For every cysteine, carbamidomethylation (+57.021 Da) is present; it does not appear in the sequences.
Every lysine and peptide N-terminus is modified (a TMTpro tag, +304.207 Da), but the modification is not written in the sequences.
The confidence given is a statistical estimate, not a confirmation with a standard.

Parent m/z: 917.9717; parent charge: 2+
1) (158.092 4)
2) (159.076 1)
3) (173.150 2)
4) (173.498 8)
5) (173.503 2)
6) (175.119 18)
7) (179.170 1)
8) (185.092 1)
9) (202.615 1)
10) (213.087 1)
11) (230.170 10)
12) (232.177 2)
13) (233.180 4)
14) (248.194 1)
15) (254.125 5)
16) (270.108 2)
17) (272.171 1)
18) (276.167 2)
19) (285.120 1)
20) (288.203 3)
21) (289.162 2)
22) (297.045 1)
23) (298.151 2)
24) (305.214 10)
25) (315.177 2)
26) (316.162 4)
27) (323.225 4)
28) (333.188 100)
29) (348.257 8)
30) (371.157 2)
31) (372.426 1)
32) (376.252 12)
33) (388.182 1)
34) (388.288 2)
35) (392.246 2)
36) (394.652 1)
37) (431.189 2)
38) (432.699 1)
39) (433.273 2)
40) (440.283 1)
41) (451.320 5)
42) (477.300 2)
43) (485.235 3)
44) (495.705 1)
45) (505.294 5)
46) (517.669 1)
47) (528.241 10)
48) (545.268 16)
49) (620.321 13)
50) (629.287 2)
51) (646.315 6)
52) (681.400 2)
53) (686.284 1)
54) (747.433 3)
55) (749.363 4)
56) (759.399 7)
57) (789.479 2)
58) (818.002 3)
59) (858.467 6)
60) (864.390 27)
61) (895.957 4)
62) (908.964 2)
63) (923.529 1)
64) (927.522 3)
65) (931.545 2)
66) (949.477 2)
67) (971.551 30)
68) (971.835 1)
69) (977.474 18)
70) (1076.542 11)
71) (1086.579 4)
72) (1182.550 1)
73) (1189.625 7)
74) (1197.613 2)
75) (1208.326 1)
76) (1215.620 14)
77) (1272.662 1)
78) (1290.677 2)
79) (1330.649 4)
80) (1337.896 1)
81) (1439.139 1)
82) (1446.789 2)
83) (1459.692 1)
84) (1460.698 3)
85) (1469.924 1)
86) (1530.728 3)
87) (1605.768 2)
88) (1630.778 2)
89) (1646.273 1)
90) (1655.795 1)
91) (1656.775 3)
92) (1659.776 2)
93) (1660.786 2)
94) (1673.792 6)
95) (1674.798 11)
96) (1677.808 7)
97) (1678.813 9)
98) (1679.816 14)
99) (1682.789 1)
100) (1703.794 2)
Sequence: AEDEDIVLTPDGTR [0.99]
Formula: C71[13C]7H128N18[15N]2O30; Precursor error: +0.4 ppm; Bonds covered: 12 of 13; Protein's organism: Rattus norvegicus; Measured neutral mass: 1833.929 Da
Ions assigned: 158.09 -> y1-NH3, 159.08 -> int GT, 175.12 -> y1, 185.09 -> int PD-CO, 213.09 -> int PD, 270.11 -> int PDG, 276.17 -> y2, 305.21 -> intact tag, 315.18 -> y3-H2O, 316.16 -> y3-NH3, 333.19 -> y3, 348.26 -> a1, 371.16 -> int TPDG, 376.25 -> b1, 431.19 -> y4-NH3, 477.30 -> a2, 505.29 -> b2, 528.24 -> y5-NH3, 545.27 -> y5, 620.32 -> b3, 629.29 -> y6-NH3, 646.32 -> y6, 749.36 -> b4, 759.40 -> y7, 858.47 -> y8, 864.39 -> b5, 908.96 -> p-H2O++, 949.48 -> a6, 971.55 -> y9, 977.47 -> b6, 1076.54 -> b7, 1086.58 -> y10, 1189.63 -> b8, 1197.61 -> y11-H2O, 1215.62 -> y11, 1272.66 -> b9-H2O, 1290.68 -> b9, 1330.65 -> y12, 1459.69 -> y13

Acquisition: The sample material stems from Rattus norvegicus. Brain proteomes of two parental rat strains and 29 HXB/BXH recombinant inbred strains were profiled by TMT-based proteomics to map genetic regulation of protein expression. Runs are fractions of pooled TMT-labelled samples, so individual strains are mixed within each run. Conditions of this sample: material: whole brain. The digestion used trypsin. These are HCD spectra acquired on Orbitrap Fusion.